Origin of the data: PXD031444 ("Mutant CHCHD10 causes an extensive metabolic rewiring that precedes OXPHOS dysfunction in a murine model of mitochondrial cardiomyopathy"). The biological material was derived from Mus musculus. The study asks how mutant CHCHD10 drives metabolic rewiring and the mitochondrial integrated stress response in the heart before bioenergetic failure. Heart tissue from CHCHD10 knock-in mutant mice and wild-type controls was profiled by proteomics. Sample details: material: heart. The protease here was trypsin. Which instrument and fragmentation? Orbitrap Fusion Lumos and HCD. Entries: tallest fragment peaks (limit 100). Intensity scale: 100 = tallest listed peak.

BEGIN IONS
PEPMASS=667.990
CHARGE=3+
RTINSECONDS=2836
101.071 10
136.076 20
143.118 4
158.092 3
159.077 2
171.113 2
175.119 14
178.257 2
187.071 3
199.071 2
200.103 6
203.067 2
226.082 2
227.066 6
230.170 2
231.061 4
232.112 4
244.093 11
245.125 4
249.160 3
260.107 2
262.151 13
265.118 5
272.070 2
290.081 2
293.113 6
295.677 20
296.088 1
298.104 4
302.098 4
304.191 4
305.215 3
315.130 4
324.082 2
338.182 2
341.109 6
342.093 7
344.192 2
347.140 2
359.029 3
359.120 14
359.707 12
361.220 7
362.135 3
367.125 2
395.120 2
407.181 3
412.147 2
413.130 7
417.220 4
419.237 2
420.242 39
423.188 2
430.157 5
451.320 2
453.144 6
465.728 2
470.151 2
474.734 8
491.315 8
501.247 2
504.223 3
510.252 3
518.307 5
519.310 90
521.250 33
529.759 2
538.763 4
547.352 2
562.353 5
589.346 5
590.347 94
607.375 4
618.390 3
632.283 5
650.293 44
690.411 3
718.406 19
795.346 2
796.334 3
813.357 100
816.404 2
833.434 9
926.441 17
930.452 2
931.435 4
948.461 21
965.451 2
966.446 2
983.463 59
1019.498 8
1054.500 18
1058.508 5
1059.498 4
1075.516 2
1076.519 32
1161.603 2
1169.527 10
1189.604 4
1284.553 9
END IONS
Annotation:
mz,ion
175.119,y1 +R
262.151,y2 +S
361.220,y3 +V
521.250,y4 +C[Carbamidomethyl]
650.293,y5 +E
813.357,y6 +Y
407.181,y6(2+)
926.441,y7 +L
983.463,y8 +G
1054.500,y9 +A
1169.527,y10 +D
1284.553,y11 +D
420.242,b1 +[TMTpro]-D
519.310,b2 +V
590.347,b3 +A
718.406,b4 +Q
833.434,b5 +D
948.461,b6 +D
1019.498,b7 +A
1076.519,b8 +G
1189.604,b9 +L
158.092,y1-NH3
245.125,y2-NH3
344.192,y3-NH3
504.223,y4-NH3
632.283,y5-H2O
795.346,y6-H2O
796.334,y6-NH3
965.451,y8-H2O
816.404,b5-NH3
930.452,b6-H2O
931.435,b6-NH3
1058.508,b8-H2O
1059.498,b8-NH3
491.315,a2
562.353,a3
690.411,a4
1161.603,a9
143.118,int. VA-CO
159.077,int. DA-CO
171.113,int. VA
187.071,int. DA
200.103,int. AQ
203.067,int. DD-CO
231.061,int. DD
232.112,int. C[Carbamidomethyl]V-CO
244.093,int. QD
260.107,int. C[Carbamidomethyl]V
265.118,int. YE-CO
272.070,int. EC[Carbamidomethyl]-H2O
290.081,int. EC[Carbamidomethyl]
293.113,int. YE
302.098,int. DDA
315.130,int. AQD
347.140,int. C[Carbamidomethyl]VS
359.120,int. QDD
430.157,int. AQDD
453.144,int. YEC[Carbamidomethyl]
101.071,imm. Q
136.076,imm. Y
305.215,tag ion
966.446,y8-H2O+i
Proposed peptides:
1. [TMTpro]-DVAQDDAGLYEC[Carbamidomethyl]VSR, almost certain, 99%
Mods: a TMTpro tag on the N-terminus and carbamidomethylation on C12; Formula: C77[13C]7H133N21[15N]2O31S; Calculated mass: 2000.9434 Da; Share of listed intensity explained: 85%; Protein match: Obscurin (Obscn, A2AAJ9); Residues: 765-779; Order not shown by the fragments: none